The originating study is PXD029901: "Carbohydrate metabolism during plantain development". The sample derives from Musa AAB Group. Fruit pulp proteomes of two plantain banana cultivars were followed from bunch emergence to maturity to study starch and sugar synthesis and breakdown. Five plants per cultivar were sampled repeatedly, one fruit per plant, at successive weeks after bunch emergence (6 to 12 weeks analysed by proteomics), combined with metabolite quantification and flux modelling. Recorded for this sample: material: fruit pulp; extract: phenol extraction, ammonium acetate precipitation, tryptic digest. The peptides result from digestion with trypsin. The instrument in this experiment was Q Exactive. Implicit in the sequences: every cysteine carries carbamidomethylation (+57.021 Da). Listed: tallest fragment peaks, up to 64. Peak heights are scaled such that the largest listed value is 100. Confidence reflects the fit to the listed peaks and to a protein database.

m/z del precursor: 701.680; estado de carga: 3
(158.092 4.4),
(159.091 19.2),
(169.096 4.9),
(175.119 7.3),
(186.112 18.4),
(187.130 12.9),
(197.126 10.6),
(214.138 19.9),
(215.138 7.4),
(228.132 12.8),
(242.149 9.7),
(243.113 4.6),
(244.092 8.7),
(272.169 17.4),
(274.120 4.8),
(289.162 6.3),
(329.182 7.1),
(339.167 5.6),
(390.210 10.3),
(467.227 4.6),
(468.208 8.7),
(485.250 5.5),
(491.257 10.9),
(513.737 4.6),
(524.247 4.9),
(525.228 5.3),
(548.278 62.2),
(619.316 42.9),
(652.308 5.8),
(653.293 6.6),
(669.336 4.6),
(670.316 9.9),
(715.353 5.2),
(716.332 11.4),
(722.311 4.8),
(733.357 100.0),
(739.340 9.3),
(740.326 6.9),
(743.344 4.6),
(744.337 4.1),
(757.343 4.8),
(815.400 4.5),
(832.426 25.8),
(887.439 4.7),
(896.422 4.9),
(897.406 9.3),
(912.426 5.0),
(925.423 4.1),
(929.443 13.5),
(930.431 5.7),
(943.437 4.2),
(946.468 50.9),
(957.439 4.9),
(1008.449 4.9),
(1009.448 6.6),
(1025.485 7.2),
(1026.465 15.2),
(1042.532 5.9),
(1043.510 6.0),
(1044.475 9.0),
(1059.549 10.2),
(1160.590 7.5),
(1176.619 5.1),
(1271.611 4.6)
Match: QLN[+0.9840]QGQSWTINVNAGTTGGR
Conf.: very likely, 85%
Other candidates: QLNQ[+0.9840]GQSWTINVNAGTTGGR (long shot, 10%)
Localization is not certain.
Modified residues: deamidation on N3
Monoisotopic mass: 2102.0141 Da
Share of listed intensity explained: 75%
Bond coverage: 14 of 19
From protein: (wild Malaysian banana) hypothetical protein (GSMUA_179380.1, A0A804JN51)
Residues the ladder does not order: Q1-L2, N3-Q6
Peak assignments (first sequence):
(158.092 4.4) = y(1)-NH3,
(159.091 19.2) = immonium W,
(169.096 4.9) = ?,
(175.119 7.3) = y(1),
(186.112 18.4) = ?,
(187.130 12.9) = ?,
(197.126 10.6) = ?,
(214.138 19.9) = ?,
(215.138 7.4) = internal-TI,
(228.132 12.8) = internal-IN,
(242.149 9.7) = b(2),
(243.113 4.6) = ?,
(244.092 8.7) = internal-N[+0.9840]Q,
(272.169 17.4) = ?,
(274.120 4.8) = internal-SW,
(289.162 6.3) = y(3),
(329.182 7.1) = a(3),
(339.167 5.6) = b(3)-H2O,
(390.210 10.3) = y(4),
(467.227 4.6) = b(4)-H2O,
(468.208 8.7) = b(4)-NH3,
(485.250 5.5) = ?,
(491.257 10.9) = y(5),
(513.737 4.6) = ?,
(524.247 4.9) = b(5)-H2O,
(525.228 5.3) = b(5)-NH3,
(548.278 62.2) = y(6),
(619.316 42.9) = y(7),
(652.308 5.8) = b(6)-H2O,
(653.293 6.6) = b(6)-NH3,
(669.336 4.6) = ?,
(670.316 9.9) = b(6),
(715.353 5.2) = y(8)-H2O,
(716.332 11.4) = y(8)-NH3,
(722.311 4.8) = ?,
(733.357 100.0) = y(8),
(739.340 9.3) = b(7)-H2O,
(740.326 6.9) = b(7)-NH3,
(743.344 4.6) = ?,
(744.337 4.1) = ?,
(757.343 4.8) = b(7),
(815.400 4.5) = y(9)-NH3,
(832.426 25.8) = y(9),
(887.439 4.7) = ?,
(896.422 4.9) = ?,
(897.406 9.3) = ?,
(912.426 5.0) = ?,
(925.423 4.1) = b(8)-H2O,
(929.443 13.5) = y(10)-NH3,
(930.431 5.7) = ?,
(943.437 4.2) = ?,
(946.468 50.9) = y(10),
(957.439 4.9) = ?,
(1008.449 4.9) = ?,
(1009.448 6.6) = ?,
(1025.485 7.2) = ?,
(1026.465 15.2) = b(9)-H2O,
(1042.532 5.9) = y(11)-NH3,
(1043.510 6.0) = ?,
(1044.475 9.0) = b(9),
(1059.549 10.2) = y(11),
(1160.590 7.5) = y(12),
(1176.619 5.1) = ?,
(1271.611 4.6) = b(11)